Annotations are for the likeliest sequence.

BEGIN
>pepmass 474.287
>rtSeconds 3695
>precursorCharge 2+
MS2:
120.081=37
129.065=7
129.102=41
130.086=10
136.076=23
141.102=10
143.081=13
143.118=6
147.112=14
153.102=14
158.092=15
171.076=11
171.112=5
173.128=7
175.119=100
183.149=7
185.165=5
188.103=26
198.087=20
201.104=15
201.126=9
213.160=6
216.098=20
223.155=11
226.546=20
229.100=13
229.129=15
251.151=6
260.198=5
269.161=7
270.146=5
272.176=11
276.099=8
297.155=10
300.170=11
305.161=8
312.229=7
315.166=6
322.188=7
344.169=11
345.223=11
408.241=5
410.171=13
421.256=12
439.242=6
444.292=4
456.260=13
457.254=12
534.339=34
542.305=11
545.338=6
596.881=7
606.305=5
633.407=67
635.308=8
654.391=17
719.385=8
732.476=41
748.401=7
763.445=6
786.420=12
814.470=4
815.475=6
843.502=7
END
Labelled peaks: y1 +R (175.119), y2 +F (322.188), y3 +V (421.256), y4 +L (534.339), y5 +V (633.407), y6 +V (732.476), b2 +NT (216.098), b3 +V (315.166), y1-NH3 (158.092), y2-NH3 (305.161), b2-H2O (198.087), b3-H2O (297.155), a2 (188.103), int. VL-CO (185.165), int. VL (213.160), int. VVL (312.229), immonium F (120.081)
Call: NTVVLVFR 0.99
PTMs: none; Formula: C44H74N12O11; Monoisotopic mass: 946.5600 Da; Bonds covered: 6 of 7; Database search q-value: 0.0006; Protein: Uncharacterized protein (Ferpe_0254, H9UA57); Protein positions: 112-119

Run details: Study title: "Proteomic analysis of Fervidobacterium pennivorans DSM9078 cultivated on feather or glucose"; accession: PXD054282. This sample is of Fervidobacterium pennivorans DSM 9078 origin. The sample: strain: DSM 9078; genome: CP003260. Enzyme used for proteolysis: trypsin. Instrument | Orbitrap Exploris 480.